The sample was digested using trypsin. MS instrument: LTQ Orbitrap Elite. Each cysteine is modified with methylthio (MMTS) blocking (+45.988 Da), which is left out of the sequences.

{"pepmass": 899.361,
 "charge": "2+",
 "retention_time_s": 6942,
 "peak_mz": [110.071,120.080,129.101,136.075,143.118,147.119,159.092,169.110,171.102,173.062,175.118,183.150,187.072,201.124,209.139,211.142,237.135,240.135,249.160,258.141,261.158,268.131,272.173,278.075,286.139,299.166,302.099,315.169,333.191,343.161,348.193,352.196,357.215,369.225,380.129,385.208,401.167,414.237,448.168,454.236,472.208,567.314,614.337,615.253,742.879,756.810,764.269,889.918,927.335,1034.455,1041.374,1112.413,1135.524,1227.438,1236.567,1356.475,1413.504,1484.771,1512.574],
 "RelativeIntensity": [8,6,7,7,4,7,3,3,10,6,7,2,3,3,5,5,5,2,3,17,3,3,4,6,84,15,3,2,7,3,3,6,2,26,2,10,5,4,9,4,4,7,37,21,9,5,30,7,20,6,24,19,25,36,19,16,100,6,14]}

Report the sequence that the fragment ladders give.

Precursor record: m/z 899.361 | charge 2+ | neutral mass 1796.707 Da.

y fragments, read from the C-terminus, starting with one water and one proton (19.018):
y1 175.118: +156.100 = R
y2 272.173: +97.055 = P
y3 369.225: +97.052 = P
y? 764.269: +395.044 = a gap of unknown composition
y? 927.335: +163.066 = Y
y? 1041.374: +114.039 = N
y? 1112.413: +71.039 = A
y? 1227.438: +115.025 = D
y? 1356.475: +129.037 = E
y? 1413.504: +57.029 = G
y? 1512.574: +99.070 = V
Gap from the last y ion to MH+: 285.14 = possibly E + R, or V + W

From the N-terminus, the b series, with one proton (1.007) as its origin:
b? 286.139: +285.132 = possibly E + R, or V + W
b? 385.208: +99.069 = V

So far the sequence reads <285.132>VGEDANY<395.044>PPR, with masses in place of the unread parts.

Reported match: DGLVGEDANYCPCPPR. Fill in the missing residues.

285.132: DGL, 285.132 by calculation
395.044: C[Methylthio]PC[Methylthio], 395.047 by calculation
Calculated mass 1796.699 Da; observed 1796.707 Da.

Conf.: secure
Annotation:
m/z 136.075: imm(Y)
m/z 175.118: y(1)
m/z 187.072: GE internal
m/z 258.141: a(3)
m/z 268.131: b(3)-H2O
m/z 272.173: y(2)
m/z 286.139: b(3)
m/z 302.099: GED internal
m/z 352.196: y(3)-NH3
m/z 357.215: a(4)
m/z 369.225: y(3)
m/z 385.208: b(4)
m/z 401.167: VGED internal
m/z 764.269: y(6)
m/z 927.335: y(7)
m/z 1041.374: y(8)
m/z 1112.413: y(9)
m/z 1227.438: y(10)
m/z 1356.475: y(11)
m/z 1413.504: y(12)
m/z 1512.574: y(13)